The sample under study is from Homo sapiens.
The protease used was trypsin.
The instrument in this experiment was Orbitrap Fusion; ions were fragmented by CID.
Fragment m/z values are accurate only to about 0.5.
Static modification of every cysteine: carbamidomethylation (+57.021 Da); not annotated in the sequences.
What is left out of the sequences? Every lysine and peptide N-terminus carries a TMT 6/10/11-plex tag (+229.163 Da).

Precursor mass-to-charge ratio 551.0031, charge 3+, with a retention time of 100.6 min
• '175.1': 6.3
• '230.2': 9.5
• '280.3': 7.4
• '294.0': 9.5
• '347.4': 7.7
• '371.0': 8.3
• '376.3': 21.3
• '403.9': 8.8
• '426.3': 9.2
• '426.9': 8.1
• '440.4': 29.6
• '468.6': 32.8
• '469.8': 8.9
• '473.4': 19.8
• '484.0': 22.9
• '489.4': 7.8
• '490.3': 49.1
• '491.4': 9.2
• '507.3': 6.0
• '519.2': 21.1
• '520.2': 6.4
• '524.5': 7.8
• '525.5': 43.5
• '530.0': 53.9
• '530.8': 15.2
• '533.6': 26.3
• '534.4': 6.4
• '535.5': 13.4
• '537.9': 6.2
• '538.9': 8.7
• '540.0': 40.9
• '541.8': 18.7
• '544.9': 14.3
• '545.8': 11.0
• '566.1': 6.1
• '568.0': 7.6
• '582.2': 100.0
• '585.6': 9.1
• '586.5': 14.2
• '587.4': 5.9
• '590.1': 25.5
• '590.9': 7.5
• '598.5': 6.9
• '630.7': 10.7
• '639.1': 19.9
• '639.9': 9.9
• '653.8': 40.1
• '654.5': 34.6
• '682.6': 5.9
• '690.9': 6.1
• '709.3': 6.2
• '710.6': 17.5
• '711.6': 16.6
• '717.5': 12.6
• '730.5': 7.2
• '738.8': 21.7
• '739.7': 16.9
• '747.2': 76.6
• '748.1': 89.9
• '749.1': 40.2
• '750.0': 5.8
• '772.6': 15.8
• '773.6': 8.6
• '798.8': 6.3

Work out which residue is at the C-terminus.
The residue is arginine (R).

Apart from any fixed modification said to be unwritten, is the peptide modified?
Negative.

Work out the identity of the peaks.
175.1 y1 +R; 473.4 y4 +QLG; 586.5 y5 +L; 294.0 y5^2; 772.6 y7 +SV; 440.4 b3^2 +KYE; 484.0 b4^2 +S; 533.6 b5^2 +V; 590.1 b6^2 +L; 653.8 b7^2 +Q; 710.6 b8^2 +L; 773.6 y7 iso1

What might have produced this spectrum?
- KYESVLQLGR, firm, 99%